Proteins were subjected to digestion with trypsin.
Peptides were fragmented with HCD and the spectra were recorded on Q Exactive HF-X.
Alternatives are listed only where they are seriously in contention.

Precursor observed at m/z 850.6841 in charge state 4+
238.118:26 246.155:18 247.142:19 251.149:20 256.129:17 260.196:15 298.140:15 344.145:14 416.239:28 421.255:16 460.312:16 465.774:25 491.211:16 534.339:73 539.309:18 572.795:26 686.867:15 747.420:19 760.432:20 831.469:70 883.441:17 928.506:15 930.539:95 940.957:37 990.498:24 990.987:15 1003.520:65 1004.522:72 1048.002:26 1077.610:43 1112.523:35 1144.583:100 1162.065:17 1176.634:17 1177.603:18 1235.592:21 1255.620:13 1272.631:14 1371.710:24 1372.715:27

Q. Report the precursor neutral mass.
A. The neutral mass is 3398.707 Da, from (m/z − 1.00728) × 4.

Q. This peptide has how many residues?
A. 31 residues.

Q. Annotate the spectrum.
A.
y2 +LK: 260.196
y4 +TV: 460.312
y7 +TAD: 747.420
y11: 1144.583
y11++: 572.795
y12 +Q: 1272.631
y16++: 883.441
y17++ +D: 940.957
y19++ +DV: 1048.002
y20++ +E: 1112.523
y21++ +V: 1162.065
y22++ +F: 1235.592
b2 +LH: 251.149
b4 +LG: 421.255
b5 +I: 534.339
b7 +PE: 760.432
b8 +A: 831.469
b8++: 416.239
b9 +V: 930.539
b9++: 465.774
b10 +F: 1077.610
b10++: 539.309
y12-NH3: 1255.620
VF internal: 247.142
PEA internal: 298.140
VED internal: 344.145
FVED internal: 491.211

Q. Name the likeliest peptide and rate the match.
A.
  LHLGIPEAVFVEDVDSFMKQPGNETADTVLK - 99%

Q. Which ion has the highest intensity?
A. m/z 1144.583 is y11: the last 11 residues (PGNETADTVLK), charge 1+.

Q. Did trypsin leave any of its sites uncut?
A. 1 left uncut: after K19.

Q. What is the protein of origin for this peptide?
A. Prefoldin subunit 3 (VBP1, P61758), residues 21 to 51.